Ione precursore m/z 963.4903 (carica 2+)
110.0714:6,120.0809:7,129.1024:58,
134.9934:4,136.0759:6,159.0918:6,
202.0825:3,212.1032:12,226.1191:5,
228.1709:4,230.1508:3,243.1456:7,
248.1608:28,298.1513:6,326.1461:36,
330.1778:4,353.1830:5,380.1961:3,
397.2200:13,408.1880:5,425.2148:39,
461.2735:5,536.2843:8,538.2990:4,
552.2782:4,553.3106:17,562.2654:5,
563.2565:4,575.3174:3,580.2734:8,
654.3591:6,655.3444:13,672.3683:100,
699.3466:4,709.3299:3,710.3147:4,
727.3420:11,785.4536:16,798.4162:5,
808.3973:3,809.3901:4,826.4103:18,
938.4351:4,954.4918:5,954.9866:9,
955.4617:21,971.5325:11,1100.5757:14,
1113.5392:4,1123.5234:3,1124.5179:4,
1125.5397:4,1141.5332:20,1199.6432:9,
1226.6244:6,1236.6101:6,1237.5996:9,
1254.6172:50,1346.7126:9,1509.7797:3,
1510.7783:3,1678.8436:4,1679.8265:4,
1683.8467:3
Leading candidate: KNSSYFVEWIPNNVKT
Estimated probability: 99%
Next best: none found
Calculated mass: 1924.9683 Da | Mass error: -1.2 ppm | Explained intensity: 82% | Backbone bonds with an ion: 12 of 15 | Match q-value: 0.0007 | Precursor neutral mass: 1924.966 Da
Peak assignments:
y6	672.3683
b10	1254.6172
int(PNNV)	425.2148
int(PNN)	326.1461
y2	248.1608
b8	955.4617
b9	1141.5332
b7	826.4103
int(PNNVK)	553.3106
y7	785.4536
y9	1100.5757
y6-NH3	655.3444
int(PN)	212.1032
b6	727.3420
y8	971.5325
b10-NH3	1237.5996
y11	1346.7126
prec-NH3++	954.9866
y10	1199.6432
b5	580.2734
F immonium	120.0809
b2	243.1456
Y immonium	136.0759
W immonium	159.0918
b10-H2O	1236.6101
a10	1226.6244
y6-H2O	654.3591
b5-H2O	562.2654
prec-H2O++	954.4918
b2-NH3	226.1191
a7	798.4162
y4	461.2735
b7-NH3	809.3901
b9-H2O isotope	1124.5179
b3	330.1778
int(VK)	228.1709
a6	699.3466
a9	1113.5392
b8-NH3	938.4351
b6-NH3	710.3147
a5	552.2782
y12 isotope	1510.7783
y5	575.3174
y14	1683.8467
b6-H2O	709.3299
b7-H2O	808.3973
y12	1509.7797
int(NS)	202.0825
b9-H2O	1123.5234
y2-H2O	230.1508

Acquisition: The study's record names Escherichia coli and Homo sapiens. The sample: strain: A549; material: cells. The peptides were measured without protease digestion. How were the spectra acquired? On Orbitrap Exploris 480, using HCD.